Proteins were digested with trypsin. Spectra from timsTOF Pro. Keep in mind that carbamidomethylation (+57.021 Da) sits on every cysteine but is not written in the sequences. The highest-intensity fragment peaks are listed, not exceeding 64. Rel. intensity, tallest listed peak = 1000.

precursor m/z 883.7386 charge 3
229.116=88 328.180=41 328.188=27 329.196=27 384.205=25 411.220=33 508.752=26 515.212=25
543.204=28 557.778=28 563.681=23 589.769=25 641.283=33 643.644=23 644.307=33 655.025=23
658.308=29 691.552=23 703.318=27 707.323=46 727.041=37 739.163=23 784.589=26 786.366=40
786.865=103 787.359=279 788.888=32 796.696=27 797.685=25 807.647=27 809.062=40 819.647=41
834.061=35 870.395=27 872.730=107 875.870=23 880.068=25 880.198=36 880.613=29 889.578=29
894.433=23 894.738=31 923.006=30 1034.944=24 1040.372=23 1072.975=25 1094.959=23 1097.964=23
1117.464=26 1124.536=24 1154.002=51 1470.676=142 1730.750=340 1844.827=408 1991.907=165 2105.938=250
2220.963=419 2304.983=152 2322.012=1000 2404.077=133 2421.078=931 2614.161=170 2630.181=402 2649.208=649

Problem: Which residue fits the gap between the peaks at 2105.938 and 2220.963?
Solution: A residue mass of 115.027, that of aspartate (D), matches the observed gap of 115.025.

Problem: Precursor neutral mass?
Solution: Result 2648.194 Da; calc: (m/z − 1.00728) × 3.

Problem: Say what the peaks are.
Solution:
229.116	b2
328.188	b3
411.220	b4-H2O
508.752	y8^2
641.283	b6-NH3
644.307	y5
658.308	b6
707.323	y12^2
786.366	y14^2
787.359	b7-H2O
1470.676	y13
1844.827	y16
1991.907	y17
2105.938	y18
2220.963	y19
2304.983	y20-NH3
2322.012	y20
2404.077	y21-NH3
2421.078	y21

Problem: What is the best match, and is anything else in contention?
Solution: EVVTDNFLCTGGQDPTRDHISCK
Estimated confidence: 99%

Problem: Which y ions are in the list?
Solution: y5, y8, y12, y13, y14, y16, y17, y18, y19, y20 and y21.

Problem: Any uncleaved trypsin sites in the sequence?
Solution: Cleavage was missed after R17, for a total of 1.